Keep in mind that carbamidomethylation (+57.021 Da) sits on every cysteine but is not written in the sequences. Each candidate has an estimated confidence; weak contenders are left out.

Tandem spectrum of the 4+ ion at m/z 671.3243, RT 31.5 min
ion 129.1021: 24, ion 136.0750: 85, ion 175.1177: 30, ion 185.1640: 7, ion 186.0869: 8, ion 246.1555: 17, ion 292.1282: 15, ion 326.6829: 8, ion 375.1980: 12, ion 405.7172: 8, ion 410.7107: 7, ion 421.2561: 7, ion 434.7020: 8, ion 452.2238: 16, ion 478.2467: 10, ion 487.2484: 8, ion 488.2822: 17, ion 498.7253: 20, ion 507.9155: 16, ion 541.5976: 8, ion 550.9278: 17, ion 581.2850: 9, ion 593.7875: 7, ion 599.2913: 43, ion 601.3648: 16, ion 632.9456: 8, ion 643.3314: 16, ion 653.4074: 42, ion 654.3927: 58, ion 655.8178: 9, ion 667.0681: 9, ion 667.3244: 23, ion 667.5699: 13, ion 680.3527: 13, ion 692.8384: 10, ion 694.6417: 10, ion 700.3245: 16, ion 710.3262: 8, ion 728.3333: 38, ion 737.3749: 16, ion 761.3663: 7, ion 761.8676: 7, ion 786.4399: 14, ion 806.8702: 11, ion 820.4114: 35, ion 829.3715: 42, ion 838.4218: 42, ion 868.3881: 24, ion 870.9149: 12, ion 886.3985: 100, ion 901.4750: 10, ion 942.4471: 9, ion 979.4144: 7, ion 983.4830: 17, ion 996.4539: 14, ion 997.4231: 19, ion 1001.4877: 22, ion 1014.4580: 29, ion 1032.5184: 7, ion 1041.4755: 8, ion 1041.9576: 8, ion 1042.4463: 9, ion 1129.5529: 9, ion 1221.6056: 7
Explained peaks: {"175.1177": "y(1)", "246.1555": "y(2)", "375.1980": "y(3)", "488.2822": "y(4)", "601.3648": "y(5)", "786.4399": "y(7)", "901.4750": "y(8)", "1032.5184": "y(9)", "581.2850": "y(10)^2+", "806.8702": "y(14)^2+", "870.9149": "y(15)^2+", "700.3245": "b(6)", "829.3715": "b(7)", "942.4471": "b(8)", "692.8384": "b(12)^2+", "761.3663": "b(13)^2+", "507.9155": "b(13)^3+", "550.9278": "b(14)^3+", "632.9456": "b(16)^3+", "1041.4755": "b(18)^2+", "694.6417": "b(18)^3+", "983.4830": "y(17)-NH3^2+", "667.0681": "p-NH3^4+", "667.3244": "p-NH3^4+ M+1", "667.5699": "p-NH3^4+ M+2", "761.8676": "b(13)^2+ M+1"}
Top hit: LRDEADELKGQEHEMDGQLIEAR (0.99)
Modified residues: none
Theoretical neutral mass: 2681.2715 Da
Precursor mass error: -1.3 ppm
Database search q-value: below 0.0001
Protein match: Structural maintenance of chromosomes protein 4 (smc-4, Q20060)
Location: 799-821
Species: Caenorhabditis elegans

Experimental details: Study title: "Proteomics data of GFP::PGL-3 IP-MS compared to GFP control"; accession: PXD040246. Organism of origin: Caenorhabditis elegans. Experimental condition: material: embryos; treatment: heat stress (26 °C); extract: GFP-Trap immunoprecipitation. The protease here was trypsin. Run on Orbitrap Exploris 480, fragmented with HCD.